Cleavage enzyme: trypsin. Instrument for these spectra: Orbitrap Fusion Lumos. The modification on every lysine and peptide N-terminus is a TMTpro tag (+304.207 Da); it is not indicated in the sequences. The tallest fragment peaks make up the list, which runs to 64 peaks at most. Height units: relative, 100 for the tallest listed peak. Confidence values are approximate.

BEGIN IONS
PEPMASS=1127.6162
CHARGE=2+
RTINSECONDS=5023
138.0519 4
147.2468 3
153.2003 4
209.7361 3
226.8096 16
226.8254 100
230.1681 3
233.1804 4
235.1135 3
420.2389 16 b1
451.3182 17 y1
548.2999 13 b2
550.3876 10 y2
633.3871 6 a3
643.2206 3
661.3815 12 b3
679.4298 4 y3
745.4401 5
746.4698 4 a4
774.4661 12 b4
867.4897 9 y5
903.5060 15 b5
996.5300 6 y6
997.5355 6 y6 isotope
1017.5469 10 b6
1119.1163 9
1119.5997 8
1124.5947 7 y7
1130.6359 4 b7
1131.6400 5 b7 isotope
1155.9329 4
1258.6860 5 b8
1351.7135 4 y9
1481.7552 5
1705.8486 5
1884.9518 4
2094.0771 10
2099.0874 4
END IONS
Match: DQLLENLQEGMEVK
How sure: secure, 99%
PTMs: only the fixed ones; Elemental formula: C85[13C]14H166N20[15N]4O32S; Share of listed intensity explained: 46%; Bonds covered: 12 of 13